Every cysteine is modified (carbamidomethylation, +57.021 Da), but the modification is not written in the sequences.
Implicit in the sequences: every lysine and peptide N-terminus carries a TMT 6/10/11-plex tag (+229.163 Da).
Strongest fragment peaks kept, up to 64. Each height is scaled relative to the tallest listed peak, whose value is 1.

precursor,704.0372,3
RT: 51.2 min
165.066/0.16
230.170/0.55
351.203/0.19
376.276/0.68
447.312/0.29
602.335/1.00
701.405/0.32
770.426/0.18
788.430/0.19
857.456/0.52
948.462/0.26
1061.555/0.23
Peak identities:
| m/z | ion |
|---|---|
| 376.28 | y1 +K |
| 447.31 | y2 +A |
| 602.34 | b4 |
| 701.41 | b5 +V |
| 788.43 | b6 +S |
| 948.46 | b7 +C |
| 1061.56 | b8 +L |
| 770.43 | b6-H2O |
| 230.17 | whole tag |
Potential peptides:
1. LGSDVSCLVAGTNCAK, probability 90%
Modified residues: only the fixed ones; Precursor mass error: -3.1 ppm; Cleavages seen: 7 of 15; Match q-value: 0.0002; Taxon: Danio rerio; Measured neutral mass: 2109.090 Da

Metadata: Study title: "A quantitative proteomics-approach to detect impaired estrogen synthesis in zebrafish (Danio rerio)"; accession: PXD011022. Taxonomy: Danio rerio. The sample: material: testis; time: 21 days exposure. The proteins were cleaved with trypsin. These spectra were measured on Q Exactive.